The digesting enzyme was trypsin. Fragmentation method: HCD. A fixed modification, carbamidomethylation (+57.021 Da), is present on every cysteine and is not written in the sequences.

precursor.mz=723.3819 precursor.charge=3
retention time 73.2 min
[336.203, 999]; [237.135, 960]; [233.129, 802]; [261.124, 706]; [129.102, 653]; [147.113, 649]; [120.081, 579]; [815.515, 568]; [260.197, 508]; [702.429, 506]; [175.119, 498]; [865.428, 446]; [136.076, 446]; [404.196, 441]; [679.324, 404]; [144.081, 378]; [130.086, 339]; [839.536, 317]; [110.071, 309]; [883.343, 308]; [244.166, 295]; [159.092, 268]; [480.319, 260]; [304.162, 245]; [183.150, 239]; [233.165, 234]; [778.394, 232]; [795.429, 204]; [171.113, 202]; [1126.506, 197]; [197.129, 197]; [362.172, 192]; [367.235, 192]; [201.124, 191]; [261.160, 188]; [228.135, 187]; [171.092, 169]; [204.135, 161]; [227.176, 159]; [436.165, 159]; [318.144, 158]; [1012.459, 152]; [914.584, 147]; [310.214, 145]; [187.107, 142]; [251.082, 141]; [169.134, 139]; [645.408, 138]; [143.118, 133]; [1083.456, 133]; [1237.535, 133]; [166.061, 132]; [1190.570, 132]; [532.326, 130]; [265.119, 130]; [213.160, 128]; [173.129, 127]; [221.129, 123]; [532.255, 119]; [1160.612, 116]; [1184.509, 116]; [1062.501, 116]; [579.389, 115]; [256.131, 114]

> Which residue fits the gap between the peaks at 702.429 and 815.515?
For a gap of 113.086, the match is leucine or isoleucine (L/I), with residue mass 113.084.

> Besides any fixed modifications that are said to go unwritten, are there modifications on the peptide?
Yes. What should be reported: oxidation on M12.

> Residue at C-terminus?
K, that is, lysine.

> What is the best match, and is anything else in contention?
VHVPVLGLVQNM(+15.99)SVFQCPK (very strong, 99%)

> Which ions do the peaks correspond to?
147.113 → y1
244.166 → y2
404.196 → y3
532.255 → y4
679.324 → y5
778.394 → y6
865.428 → y7
1012.459 → y8
1126.506 → y9
237.135 → b2
336.203 → b3
532.326 → b5
645.408 → b6
702.429 → b7
815.515 → b8
914.584 → b9
129.102 → y1-H2O
130.086 → y1-NH3
1062.501 → y9-CH4SO
1190.570 → y10-CH4SO
1237.535 → y10-NH3
143.118 → internal-LG-CO
169.134 → internal-VP-CO
171.113 → internal-LG
187.107 → internal-SV
197.129 → internal-VP
213.160 → internal-VL
228.135 → internal-VQ
310.214 → internal-PVL
367.235 → internal-PVLG
436.165 → internal-FQC
480.319 → internal-PVLGL
579.389 → internal-PVLGLV
110.071 → immonium H
120.081 → immonium F

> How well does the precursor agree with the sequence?
Using the theoretical m/z of 723.3833, one obtains an error of -2.0 ppm.

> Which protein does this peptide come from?
Iron-sulfur cluster transfer protein NUBPL (NUBPL, Q8TB37), residues 228 to 246.

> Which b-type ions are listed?
b2, b3, b5, b6, b7, b8 and b9.

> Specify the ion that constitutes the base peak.
m/z: 336.203 | Ion: b3 | Description: the first 3 residues (VHV), charge 1+